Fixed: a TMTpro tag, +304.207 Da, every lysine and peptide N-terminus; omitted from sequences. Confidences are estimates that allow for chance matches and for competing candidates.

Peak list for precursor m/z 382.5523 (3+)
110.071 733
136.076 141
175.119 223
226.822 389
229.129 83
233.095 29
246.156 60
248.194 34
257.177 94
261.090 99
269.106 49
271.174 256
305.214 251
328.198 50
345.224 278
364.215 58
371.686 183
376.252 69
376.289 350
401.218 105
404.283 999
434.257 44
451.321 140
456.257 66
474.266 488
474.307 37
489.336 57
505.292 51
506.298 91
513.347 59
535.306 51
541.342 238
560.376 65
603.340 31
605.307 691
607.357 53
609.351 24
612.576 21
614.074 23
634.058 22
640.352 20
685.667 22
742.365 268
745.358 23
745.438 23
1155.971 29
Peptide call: VHMEVAR - high, 99%
Calculated monoisotopic mass: 1144.6348 Da
Matched intensity: 77%
Bond coverage: 6 of 6
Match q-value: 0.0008
Neutral mass: 1144.635 Da
Order not fixed by the main ion series: none
What each peak is: 110.07 is immonium H, 175.12 is y1, 229.13 is y2-NH3, 233.10 is int. ME-CO, 246.16 is y2, 261.09 is int. ME, 269.11 is int. HM, 271.17 is b2++, 305.21 is intact tag, 328.20 is y3-NH3, 345.22 is y3, 371.69 is y6++, 376.29 is a1, 401.22 is b4++, 404.28 is b1, 456.26 is y4-H2O, 474.27 is y4, 513.35 is a2, 541.34 is b2, 605.31 is y5, 742.37 is y6

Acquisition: Protein digestion was performed with trypsin. Instrument: Orbitrap Fusion Lumos.